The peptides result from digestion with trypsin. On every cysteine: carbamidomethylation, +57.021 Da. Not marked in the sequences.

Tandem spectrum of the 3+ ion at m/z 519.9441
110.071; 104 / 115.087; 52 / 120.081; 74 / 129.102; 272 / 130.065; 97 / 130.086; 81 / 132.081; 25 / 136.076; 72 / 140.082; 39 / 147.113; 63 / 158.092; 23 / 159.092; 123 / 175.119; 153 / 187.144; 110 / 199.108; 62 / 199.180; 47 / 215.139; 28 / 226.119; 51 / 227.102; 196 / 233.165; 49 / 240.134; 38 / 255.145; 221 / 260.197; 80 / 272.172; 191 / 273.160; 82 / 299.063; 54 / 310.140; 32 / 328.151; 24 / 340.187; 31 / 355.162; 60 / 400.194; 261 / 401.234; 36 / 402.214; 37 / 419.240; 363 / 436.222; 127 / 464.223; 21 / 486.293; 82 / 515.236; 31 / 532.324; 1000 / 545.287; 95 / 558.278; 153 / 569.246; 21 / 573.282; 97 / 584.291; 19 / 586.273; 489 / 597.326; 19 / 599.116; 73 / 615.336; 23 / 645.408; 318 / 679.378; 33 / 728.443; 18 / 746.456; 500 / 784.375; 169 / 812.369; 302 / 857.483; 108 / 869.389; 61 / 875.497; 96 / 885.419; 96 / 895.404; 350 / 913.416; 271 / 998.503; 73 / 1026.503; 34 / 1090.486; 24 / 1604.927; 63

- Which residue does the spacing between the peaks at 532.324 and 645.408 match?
  The match is leucine or isoleucine (L/I): gap 113.084, residue mass 113.084.

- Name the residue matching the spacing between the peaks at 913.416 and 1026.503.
  That is a gap of 113.087, so it matches leucine or isoleucine (L/I) (residue mass 113.084).

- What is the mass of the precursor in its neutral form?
  1556.810 Da, obtained as 3 × (m/z − 1.00728).

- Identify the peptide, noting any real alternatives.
  * AGRDWPETILFPR | secure, 99%

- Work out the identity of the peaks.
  {"y4": 532.32, "y6": 746.46, "b5": 586.27, "y3": 419.24, "b8-H2O": 895.40, "y5": 645.41, "b7": 812.37, "b8": 913.42, "b4": 400.19, "y2-NH3": 255.15, "internal PE": 227.10, "y2": 272.17, "a7": 784.38, "y1": 175.12, "a5": 558.28, "Imm-W": 159.09, "internal TI-CO": 187.14, "y7-H2O": 857.48, "y7": 875.50, "a8": 885.42, "Imm-F": 120.08, "a9": 998.50, "internal PE-CO": 199.11, "y3-NH3": 402.21, "b9": 1026.50, "internal PET-H2O": 310.14, "internal GRDW": 515.24, "internal TI": 215.14, "internal PET": 328.15, "y1-NH3": 158.09, "b5-NH3": 569.25, "y6-H2O": 728.44}